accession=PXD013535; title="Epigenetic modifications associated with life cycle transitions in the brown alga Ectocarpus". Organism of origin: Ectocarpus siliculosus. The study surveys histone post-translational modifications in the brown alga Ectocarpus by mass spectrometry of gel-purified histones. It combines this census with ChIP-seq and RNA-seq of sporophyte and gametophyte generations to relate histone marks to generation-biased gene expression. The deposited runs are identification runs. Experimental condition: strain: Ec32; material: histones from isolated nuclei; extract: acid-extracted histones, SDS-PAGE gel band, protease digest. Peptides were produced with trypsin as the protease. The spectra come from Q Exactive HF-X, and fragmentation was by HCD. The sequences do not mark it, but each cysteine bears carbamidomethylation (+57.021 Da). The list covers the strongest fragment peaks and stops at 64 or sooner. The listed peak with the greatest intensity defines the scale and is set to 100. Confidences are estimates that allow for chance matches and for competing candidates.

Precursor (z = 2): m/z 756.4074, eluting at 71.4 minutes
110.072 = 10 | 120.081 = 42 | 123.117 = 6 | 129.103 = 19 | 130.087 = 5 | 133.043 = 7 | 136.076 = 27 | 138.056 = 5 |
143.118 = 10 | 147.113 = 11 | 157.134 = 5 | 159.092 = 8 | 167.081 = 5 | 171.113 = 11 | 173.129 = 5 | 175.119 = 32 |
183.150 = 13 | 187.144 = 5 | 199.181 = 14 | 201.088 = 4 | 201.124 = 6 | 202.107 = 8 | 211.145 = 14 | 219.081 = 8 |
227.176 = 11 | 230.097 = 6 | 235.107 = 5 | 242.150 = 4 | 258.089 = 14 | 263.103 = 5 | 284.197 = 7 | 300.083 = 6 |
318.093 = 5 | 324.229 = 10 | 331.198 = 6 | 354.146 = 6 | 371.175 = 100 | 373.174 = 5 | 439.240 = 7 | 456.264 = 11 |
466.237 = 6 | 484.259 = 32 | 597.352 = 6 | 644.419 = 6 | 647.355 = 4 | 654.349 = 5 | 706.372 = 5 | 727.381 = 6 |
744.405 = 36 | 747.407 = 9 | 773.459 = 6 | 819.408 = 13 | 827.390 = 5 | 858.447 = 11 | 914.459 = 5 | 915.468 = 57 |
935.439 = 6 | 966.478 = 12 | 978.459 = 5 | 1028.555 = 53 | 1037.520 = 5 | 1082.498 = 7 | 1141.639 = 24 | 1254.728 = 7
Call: CPIIIGNPPFVER
Probability correct: 99%
Other possibilities: -
Theoretical neutral mass: 1510.7966 Da
Share of listed intensity explained: 66%
Protein match: Fructose-1,6-bisphosphatase, cytosolic (Esi_0142_0023, D7FK80)
Location: 226-238
Organism: Ectocarpus siliculosus
Observed mass: 1510.800 Da
Peak annotations:
175.119  y1
647.355  y5
744.405  y6
858.447  y7
915.468  y8
1028.555  y9
1141.639  y10
1254.728  y11
258.089  b2
371.175  b3
484.259  b4
727.381  y6-NH3
133.043  a1
230.097  a2
456.264  a4
747.407  p-H2O²⁺
143.118  IG-CO internal
171.113  IG internal
183.150  PI-CO internal
199.181  II-CO internal
211.145  PI internal
227.176  II internal
284.197  IIG internal
324.229  PII internal
120.081  immonium F